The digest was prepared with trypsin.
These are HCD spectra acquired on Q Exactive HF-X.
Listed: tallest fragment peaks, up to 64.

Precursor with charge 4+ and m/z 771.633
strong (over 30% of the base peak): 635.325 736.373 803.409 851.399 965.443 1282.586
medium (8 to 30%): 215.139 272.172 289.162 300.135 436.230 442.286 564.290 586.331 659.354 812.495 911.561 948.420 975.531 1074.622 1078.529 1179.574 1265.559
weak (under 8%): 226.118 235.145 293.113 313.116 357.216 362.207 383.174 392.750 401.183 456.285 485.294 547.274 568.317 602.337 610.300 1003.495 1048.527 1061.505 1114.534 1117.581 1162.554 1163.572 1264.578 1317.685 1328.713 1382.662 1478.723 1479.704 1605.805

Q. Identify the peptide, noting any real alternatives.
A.
1. KDIKDLVVYENSSNPVCTLNDTAQFNR [99%]

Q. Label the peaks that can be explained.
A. {"y2": 289.162, "y3": 436.230, "y4": 564.290, "y5": 635.325, "y6": 736.373, "y7": 851.399, "y8": 965.443, "y9": 1078.529, "y10": 1179.574, "y11": 1282.586, "y13": 1478.723, "b3": 357.216, "b7": 812.495, "b8": 911.561, "b8²⁺": 456.285, "b9": 1074.622, "b10²⁺": 602.337, "b11²⁺": 659.354, "b14": 1605.805, "b14²⁺": 803.409, "b18²⁺": 1003.495, "y8-NH3": 948.420, "y9-NH3": 1061.505, "y10-NH3": 1162.554, "y11-H2O": 1264.578, "y11-NH3": 1265.559, "b2-H2O": 226.118, "int. TL": 215.139, "int. YE": 293.113, "int. PVC": 300.135, "int. VVY": 362.207, "int. PVCT": 401.183}

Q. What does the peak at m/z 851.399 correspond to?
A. For m/z 851.399, the assignment is y7: the last 7 residues (DTAQFNR), charge 1+.

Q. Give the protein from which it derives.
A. NF-kappa-B-repressing factor (Nkrf, Q8BY02), residues 437 to 463.

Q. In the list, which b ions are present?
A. b3, b7, b8, b9, b10, b11, b14 and b18.